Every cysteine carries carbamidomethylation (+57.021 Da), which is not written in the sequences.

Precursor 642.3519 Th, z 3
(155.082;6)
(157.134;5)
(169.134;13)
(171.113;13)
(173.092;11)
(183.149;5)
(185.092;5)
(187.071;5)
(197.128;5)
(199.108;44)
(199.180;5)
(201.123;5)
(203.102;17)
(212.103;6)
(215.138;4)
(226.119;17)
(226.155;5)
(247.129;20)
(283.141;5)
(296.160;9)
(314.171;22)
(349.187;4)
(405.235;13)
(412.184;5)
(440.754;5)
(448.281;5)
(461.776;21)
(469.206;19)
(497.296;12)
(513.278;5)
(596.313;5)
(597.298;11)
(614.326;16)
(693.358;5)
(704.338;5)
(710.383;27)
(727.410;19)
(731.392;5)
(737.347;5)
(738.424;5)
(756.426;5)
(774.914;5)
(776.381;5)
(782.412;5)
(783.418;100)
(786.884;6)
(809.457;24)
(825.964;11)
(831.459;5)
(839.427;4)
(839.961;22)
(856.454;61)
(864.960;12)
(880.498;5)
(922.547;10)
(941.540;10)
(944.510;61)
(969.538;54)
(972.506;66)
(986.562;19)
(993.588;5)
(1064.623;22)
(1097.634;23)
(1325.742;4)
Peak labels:
247.129,y2
185.092,b2
513.278,b5
614.326,b6
727.410,b7
856.454,b8
969.538,b9
1097.634,b10
783.418,b15²⁺
839.961,b16²⁺
596.313,b6-H2O
597.298,b6-NH3
710.383,b7-NH3
839.427,b8-NH3
941.540,a9
283.141,internal GPQ
412.184,internal PQAD
Ranked matches:
1. SPRTATLEIKGPQADLID (confidence 99%)
Bonds covered: 9 of 17
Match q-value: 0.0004
Protein match: Protein mono-ADP-ribosyltransferase PARP9 (Parp9, Q8CAS9)
Residues the ladder does not order: S1-P2, R3-A5, G11-D15, I17-D18

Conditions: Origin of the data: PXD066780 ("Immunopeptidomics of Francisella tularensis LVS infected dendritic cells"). Note that the peptides were measured with no protease digestion. Mass spectrometer used: Q Exactive.